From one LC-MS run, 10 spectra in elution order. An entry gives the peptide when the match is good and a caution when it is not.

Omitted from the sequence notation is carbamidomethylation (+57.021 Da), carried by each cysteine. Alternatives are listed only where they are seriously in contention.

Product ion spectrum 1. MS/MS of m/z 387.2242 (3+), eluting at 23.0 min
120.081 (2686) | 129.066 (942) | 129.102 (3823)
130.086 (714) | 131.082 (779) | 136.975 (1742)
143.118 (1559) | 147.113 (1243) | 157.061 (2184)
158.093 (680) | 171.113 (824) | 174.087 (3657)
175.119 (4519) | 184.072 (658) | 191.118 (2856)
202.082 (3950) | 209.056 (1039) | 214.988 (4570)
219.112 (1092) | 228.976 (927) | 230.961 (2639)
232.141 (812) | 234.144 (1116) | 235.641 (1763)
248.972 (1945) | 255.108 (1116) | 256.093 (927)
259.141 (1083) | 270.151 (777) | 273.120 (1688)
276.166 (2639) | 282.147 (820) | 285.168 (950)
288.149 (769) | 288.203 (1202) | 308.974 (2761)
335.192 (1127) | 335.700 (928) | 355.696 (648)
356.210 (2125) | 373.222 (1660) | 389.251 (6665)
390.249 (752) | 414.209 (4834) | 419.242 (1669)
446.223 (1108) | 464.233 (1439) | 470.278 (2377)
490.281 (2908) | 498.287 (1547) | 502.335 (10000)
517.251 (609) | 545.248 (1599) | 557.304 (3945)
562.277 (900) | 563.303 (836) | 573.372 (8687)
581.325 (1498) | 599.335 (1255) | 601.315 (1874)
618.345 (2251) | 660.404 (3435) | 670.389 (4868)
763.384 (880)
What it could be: none found

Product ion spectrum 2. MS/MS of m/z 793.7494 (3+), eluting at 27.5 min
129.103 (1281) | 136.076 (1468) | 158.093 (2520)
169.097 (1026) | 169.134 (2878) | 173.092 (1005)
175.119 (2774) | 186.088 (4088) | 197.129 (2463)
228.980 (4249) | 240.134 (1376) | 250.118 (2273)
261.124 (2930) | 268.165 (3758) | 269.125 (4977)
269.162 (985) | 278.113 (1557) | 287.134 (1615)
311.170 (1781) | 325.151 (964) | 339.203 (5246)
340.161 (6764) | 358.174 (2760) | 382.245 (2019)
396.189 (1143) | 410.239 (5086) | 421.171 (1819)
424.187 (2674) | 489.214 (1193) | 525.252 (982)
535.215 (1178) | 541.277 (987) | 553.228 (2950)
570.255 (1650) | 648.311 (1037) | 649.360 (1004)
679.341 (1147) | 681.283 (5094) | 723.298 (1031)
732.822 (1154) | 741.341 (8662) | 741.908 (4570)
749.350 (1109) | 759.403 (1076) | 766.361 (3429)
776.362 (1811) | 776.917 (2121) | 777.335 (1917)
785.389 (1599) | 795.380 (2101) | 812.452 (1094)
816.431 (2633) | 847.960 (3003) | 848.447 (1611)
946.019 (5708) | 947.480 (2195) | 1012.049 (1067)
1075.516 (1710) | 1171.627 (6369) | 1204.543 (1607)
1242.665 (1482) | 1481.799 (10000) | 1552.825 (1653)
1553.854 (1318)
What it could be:
#1 NATAMPVAAAPAAAPAQEAK[+14.0157]KEEK: 0.10
#2 NATAMPVAAAPAAAPAQEAKK[+14.0157]EEK: 0.10
Matched peaks for the first candidate: 129.103 [y(1)-H2O]; 158.093 [a(2)]; 186.088 [b(2)]; 240.134 [internal AAP]; 268.165 [internal PVA]; 269.125 [b(3)-H2O]; 287.134 [b(3)]; 311.170 [internal AAAP]; 339.203 [internal PVAA]; 340.161 [b(4)-H2O]; 358.174 [b(4)]; 410.239 [internal PVAAA]; 489.214 [b(5)]; 776.917 [y(15)++]; 812.452 [y(16)++]; 847.960 [y(17)++]; 946.019 [y(19)++]; 1171.627 [y(10)]; 1242.665 [y(11)]; 1481.799 [y(14)]; 1552.825 [y(15)]

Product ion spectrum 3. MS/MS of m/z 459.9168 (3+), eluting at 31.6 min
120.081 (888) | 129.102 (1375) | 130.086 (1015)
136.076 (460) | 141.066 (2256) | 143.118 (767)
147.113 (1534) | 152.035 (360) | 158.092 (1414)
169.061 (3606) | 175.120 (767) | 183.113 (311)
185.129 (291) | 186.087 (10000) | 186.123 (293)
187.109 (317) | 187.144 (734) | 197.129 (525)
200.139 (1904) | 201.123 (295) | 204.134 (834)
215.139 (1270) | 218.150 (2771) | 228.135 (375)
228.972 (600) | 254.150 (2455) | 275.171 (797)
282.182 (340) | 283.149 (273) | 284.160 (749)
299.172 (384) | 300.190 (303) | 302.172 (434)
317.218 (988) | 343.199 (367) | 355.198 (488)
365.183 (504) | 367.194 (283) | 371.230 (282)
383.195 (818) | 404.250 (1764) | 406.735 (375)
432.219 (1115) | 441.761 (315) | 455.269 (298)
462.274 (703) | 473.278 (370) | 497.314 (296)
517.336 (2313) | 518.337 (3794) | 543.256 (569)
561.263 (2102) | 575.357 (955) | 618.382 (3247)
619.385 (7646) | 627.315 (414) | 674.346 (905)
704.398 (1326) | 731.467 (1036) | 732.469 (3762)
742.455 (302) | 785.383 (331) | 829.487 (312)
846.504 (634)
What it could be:
#1 FK[+14.0157]TALEIEQER: 0.35
Matched peaks: 120.081 [immonium F]; 158.092 [y(1)-NH3]; 175.120 [y(1)]; 432.219 [y(3)]; 462.274 [b(4)]; 543.256 [y(4)-H2O]; 561.263 [y(4)]; 575.357 [b(5)]; 674.346 [y(5)]; 704.398 [b(6)]; 785.383 [y(6)-H2O]

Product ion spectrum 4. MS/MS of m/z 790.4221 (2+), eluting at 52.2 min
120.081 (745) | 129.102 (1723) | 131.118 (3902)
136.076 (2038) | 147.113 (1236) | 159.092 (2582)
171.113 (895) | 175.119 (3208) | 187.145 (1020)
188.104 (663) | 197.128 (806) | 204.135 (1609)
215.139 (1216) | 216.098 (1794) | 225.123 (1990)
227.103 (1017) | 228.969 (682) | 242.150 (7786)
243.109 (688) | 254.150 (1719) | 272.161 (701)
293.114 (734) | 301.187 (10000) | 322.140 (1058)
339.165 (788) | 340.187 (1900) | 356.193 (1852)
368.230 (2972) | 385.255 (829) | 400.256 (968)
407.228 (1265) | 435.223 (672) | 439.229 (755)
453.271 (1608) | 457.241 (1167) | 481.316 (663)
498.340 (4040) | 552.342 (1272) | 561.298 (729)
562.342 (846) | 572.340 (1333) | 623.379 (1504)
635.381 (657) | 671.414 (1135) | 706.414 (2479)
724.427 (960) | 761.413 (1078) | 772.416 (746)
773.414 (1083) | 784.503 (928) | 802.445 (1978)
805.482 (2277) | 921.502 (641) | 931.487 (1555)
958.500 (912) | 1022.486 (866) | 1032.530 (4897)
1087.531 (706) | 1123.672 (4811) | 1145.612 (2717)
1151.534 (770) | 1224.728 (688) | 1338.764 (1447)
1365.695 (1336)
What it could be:
#1 LTGYITEGQITLDR: 0.99
Monoisotopic mass: 1578.8253 Da
Matched peaks: 136.076 [immonium Y]; 175.119 [y(1)]; 187.145 [a(2)]; 197.128 [b(2)-H2O]; 215.139 [b(2)]; 254.150 [b(3)-H2O]; 272.161 [b(3)]; 322.140 [internal TGY]; 407.228 [a(4)]; 435.223 [b(4)]; 457.241 [y(8)-H2O++]; 802.445 [y(7)]; 931.487 [y(8)]; 1032.530 [y(9)]; 1145.612 [y(10)]; 1365.695 [y(12)]

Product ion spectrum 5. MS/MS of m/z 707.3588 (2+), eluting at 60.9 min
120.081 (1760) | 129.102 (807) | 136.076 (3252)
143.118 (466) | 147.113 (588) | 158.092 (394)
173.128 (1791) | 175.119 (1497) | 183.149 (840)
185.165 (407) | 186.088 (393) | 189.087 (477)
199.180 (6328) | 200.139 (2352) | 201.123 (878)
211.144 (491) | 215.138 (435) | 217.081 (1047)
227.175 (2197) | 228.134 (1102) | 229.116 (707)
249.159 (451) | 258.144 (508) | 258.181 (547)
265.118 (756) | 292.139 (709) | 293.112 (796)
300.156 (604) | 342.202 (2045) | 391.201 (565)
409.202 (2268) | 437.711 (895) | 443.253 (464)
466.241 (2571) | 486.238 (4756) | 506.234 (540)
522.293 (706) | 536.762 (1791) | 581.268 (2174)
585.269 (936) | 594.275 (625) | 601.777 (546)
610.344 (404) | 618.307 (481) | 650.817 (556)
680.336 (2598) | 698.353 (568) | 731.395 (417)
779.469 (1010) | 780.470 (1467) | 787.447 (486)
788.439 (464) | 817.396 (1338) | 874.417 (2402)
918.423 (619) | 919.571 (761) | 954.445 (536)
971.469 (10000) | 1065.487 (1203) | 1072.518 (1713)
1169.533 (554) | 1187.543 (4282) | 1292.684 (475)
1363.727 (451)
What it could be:
#1 LIDTPGHVDFSGR: 0.99
Monoisotopic mass: 1412.7048 Da
Matched peaks: 120.081 [immonium F]; 158.092 [y(1)-NH3]; 175.119 [y(1)]; 189.087 [internal DT-CO]; 199.180 [a(2)]; 201.123 [internal ID-CO]; 217.081 [internal DT]; 227.175 [b(2)]; 229.116 [internal ID]; 292.139 [internal PGH]; 342.202 [b(3)]; 409.202 [y(7)++]; 437.711 [y(8)++]; 443.253 [b(4)]; 466.241 [y(4)]; 486.238 [y(9)++]; 506.234 [internal PGHVD]; 522.293 [b(5)-H2O]; 536.762 [y(10)++]; 581.268 [y(5)]; 585.269 [y(11)-H2O++]; 594.275 [y(11)++]; 650.817 [y(12)++]; 680.336 [y(6)]; 698.353 [parent-H2O++]; 817.396 [y(7)]; 874.417 [y(8)]; 954.445 [y(9)-NH3]; 971.469 [y(9)]; 1072.518 [y(10)]; 1169.533 [y(11)-H2O]; 1187.543 [y(11)]

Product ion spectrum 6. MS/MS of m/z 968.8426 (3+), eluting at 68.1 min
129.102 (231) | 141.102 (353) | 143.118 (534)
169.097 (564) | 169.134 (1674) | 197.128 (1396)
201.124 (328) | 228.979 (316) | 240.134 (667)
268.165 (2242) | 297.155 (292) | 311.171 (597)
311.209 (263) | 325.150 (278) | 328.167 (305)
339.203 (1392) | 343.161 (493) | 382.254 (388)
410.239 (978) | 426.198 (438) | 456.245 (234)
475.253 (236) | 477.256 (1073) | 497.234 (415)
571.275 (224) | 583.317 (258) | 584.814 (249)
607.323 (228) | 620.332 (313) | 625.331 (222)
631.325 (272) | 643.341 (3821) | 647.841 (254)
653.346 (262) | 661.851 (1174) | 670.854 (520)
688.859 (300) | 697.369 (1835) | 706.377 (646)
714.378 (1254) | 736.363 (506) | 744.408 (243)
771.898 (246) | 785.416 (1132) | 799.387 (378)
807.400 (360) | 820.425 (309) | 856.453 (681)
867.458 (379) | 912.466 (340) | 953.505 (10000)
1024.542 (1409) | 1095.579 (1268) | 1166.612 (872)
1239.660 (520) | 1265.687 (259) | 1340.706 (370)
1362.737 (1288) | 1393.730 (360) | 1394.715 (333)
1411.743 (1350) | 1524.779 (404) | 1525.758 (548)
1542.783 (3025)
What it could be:
#1 EVNIDEVLK[+14.0157]NATAMPVAAAPAAAPAQEAK: 0.85
Monoisotopic mass: 2903.5063 Da
Matched peaks: 129.102 [y(1)-H2O]; 141.102 [internal AP-CO]; 169.097 [internal AP]; 169.134 [internal PV-CO]; 197.128 [internal PV]; 201.124 [a(2)]; 240.134 [internal AAP]; 268.165 [internal PVA]; 297.155 [internal PAQ]; 311.171 [internal AAAP]; 325.150 [b(3)-H2O]; 328.167 [internal MPV]; 339.203 [internal PVAA]; 343.161 [b(3)]; 410.239 [internal PVAAA]; 426.198 [internal PAQE]; 456.245 [b(4)]; 475.253 [y(4)]; 477.256 [y(10)++]; 497.234 [internal PAQEA]; 571.275 [b(5)]; 584.814 [b(10)++]; 620.332 [b(11)++]; 625.331 [y(6)-H2O]; 643.341 [y(6)]; 661.851 [b(12)-H2O++]; 670.854 [b(12)++]; 697.369 [b(13)-H2O++]; 706.377 [b(13)++]; 714.378 [y(7)]; 771.898 [b(14)++]; 785.416 [y(8)]; 799.387 [b(7)]; 820.425 [b(15)++]; 856.453 [y(9)]; 912.466 [b(8)]; 953.505 [y(10)]; 1024.542 [y(11)]; 1095.579 [y(12)]; 1166.612 [y(13)]; 1239.660 [b(11)]; 1265.687 [y(14)]; 1340.706 [b(12)]; 1362.737 [y(15)]; 1393.730 [b(13)-H2O]; 1394.715 [b(13)-NH3]; 1411.743 [b(13)]; 1524.779 [b(14)-H2O]; 1525.758 [b(14)-NH3]; 1542.783 [b(14)]

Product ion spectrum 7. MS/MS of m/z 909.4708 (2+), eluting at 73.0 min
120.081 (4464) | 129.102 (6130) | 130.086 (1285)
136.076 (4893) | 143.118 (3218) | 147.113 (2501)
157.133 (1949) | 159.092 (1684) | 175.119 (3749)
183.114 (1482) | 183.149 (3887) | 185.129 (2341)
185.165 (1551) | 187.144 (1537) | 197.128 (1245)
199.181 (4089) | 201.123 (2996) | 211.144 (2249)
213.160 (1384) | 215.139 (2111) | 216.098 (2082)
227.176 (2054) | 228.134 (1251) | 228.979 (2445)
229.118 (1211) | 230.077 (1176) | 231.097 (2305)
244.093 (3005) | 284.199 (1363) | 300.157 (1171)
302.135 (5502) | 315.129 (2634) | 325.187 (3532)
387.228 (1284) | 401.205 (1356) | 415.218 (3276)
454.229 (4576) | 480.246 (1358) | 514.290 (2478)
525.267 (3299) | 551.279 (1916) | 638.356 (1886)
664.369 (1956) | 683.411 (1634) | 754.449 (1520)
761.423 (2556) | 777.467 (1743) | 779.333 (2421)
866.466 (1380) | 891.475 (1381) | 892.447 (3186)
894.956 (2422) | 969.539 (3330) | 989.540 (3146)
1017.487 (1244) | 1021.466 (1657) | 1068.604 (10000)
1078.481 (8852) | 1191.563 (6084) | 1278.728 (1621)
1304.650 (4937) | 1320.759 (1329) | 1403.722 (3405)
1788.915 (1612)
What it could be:
#1 TEAIVIIGEIGGTMEER: 0.99
Monoisotopic mass: 1816.9241 Da
Matched peaks: 175.119 [y(1)]; 216.098 [internal GGT]; 228.134 [internal IGG]; 231.097 [b(2)]; 284.199 [internal AIV]; 300.157 [internal IGE]; 302.135 [b(3)]; 415.218 [b(4)]; 514.290 [b(5)]; 779.333 [y(7)]; 1021.466 [y(9)]; 1078.481 [y(10)]; 1191.563 [y(11)]; 1304.650 [y(12)]; 1403.722 [y(13)]

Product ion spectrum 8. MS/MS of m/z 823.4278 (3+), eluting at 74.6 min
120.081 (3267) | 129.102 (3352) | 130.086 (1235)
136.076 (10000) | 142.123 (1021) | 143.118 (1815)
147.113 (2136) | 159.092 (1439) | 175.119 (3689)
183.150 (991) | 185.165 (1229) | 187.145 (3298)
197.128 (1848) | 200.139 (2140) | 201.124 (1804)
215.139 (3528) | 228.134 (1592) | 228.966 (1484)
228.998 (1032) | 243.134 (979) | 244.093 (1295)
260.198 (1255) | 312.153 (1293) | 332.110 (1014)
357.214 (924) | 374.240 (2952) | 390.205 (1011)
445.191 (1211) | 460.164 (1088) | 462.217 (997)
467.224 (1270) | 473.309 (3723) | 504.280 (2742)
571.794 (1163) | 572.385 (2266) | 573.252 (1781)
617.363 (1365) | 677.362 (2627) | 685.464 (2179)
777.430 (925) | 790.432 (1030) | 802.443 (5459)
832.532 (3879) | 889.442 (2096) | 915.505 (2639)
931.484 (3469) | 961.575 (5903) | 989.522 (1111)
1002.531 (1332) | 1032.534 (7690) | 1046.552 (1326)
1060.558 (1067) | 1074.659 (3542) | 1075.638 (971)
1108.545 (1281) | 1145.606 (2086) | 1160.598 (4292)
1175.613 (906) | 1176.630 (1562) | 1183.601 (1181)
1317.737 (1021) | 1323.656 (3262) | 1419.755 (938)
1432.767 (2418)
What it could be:
#1 DITHPIPDLTGYITEGQITLDR: 0.99
Monoisotopic mass: 2467.2595 Da
Matched peaks: 136.076 [immonium Y]; 175.119 [y(1)]; 187.145 [internal IT-CO]; 197.128 [internal IT-H2O]; 201.124 [a(2)]; 215.139 [internal IT]; 312.153 [b(3)-H2O]; 467.224 [b(4)]; 504.280 [y(4)]; 571.794 [b(11)-H2O++]; 617.363 [y(5)]; 677.362 [b(6)]; 790.432 [y(14)++]; 802.443 [y(7)]; 889.442 [b(8)]; 931.484 [y(8)]; 1002.531 [b(9)]; 1032.534 [y(9)]; 1145.606 [y(10)]; 1160.598 [b(11)]; 1323.656 [b(12)]

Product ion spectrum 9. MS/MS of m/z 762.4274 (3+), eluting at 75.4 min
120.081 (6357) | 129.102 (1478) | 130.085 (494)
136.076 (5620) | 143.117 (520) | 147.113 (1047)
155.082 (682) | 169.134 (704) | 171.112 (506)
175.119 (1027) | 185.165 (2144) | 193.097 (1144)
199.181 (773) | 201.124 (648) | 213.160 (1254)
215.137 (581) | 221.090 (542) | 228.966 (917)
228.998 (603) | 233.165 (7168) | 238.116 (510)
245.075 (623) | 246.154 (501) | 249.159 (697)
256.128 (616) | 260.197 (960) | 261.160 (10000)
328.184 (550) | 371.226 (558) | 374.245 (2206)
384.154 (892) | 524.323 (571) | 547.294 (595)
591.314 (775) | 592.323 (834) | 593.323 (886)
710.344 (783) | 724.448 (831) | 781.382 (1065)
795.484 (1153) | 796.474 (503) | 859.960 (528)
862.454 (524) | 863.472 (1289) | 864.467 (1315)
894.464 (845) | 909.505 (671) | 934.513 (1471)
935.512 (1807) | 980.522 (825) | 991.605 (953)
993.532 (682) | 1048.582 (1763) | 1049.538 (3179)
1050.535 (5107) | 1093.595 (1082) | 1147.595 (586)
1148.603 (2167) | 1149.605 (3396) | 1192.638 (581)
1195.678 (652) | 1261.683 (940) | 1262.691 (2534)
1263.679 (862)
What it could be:
#1 VDIARPVDGAVVVVLASETFAR isolated at M+1: 0.85
Monoisotopic mass: 2283.2587 Da
Matched peaks: 120.081 [immonium F]; 175.119 [y(1)]; 246.154 [y(2)]; 328.184 [b(3)]; 710.344 [y(6)]; 781.382 [y(7)]; 894.464 [y(8)]; 934.513 [y(18)-H2O++]; 993.532 [y(9)]; 1093.595 [b(11)]

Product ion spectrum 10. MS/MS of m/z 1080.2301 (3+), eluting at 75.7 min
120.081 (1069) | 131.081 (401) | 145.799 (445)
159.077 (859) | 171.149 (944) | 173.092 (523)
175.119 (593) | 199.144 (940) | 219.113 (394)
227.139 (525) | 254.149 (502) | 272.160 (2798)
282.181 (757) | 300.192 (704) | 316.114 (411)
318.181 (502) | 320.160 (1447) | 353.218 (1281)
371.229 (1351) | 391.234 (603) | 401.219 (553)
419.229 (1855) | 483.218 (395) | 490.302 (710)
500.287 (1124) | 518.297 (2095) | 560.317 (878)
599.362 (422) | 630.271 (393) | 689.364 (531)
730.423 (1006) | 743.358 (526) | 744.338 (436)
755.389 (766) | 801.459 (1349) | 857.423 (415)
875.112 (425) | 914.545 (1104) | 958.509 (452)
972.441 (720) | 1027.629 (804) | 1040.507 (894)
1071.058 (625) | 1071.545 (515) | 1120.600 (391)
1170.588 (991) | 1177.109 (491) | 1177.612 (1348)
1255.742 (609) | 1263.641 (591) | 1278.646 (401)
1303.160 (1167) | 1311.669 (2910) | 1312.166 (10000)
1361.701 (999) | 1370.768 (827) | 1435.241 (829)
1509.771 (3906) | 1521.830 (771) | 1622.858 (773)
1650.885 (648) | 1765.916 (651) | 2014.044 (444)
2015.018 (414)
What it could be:
#1 VVTAFVPGDGGVNFIDE[+14.0157]HDEVIIAGIGGTLGR: 0.55
#2 VVTAFVPGDGGVNFID[+14.0157]EHDEVIIAGIGGTLGR: 0.15
#3 VVTAFVPGDGGVNFIDEHD[+14.0157]EVIIAGIGGTLGR: 0.10
Matched peaks for the first candidate: 120.081 [immonium F]; 171.149 [a(2)]; 175.119 [y(1)]; 199.144 [b(2)]; 254.149 [internal VPG]; 272.160 [internal VTA]; 282.181 [b(3)-H2O]; 300.192 [b(3)]; 318.181 [internal AFV]; 320.160 [internal TAF]; 353.218 [b(4)-H2O]; 371.229 [b(4)]; 401.219 [internal FVPG]; 419.229 [internal VTAF]; 483.218 [internal PGDGGV]; 490.302 [a(5)]; 500.287 [b(5)-H2O]; 518.297 [b(5)]; 560.317 [y(6)]; 599.362 [b(6)-H2O]; 730.423 [y(8)]; 801.459 [y(9)]; 914.545 [y(10)]; 1027.629 [y(11)]; 1177.109 [y(23)++]; 1177.612 [y(23)++ iso1]; 1255.742 [y(13)]; 1303.160 [y(26)-NH3++]; 1311.669 [y(26)++]; 1370.768 [y(14)]; 1650.885 [y(16)]; 1765.916 [y(17)]

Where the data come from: The digest was prepared with trypsin. Fragment spectra were generated by HCD and measured on Orbitrap Exploris 480.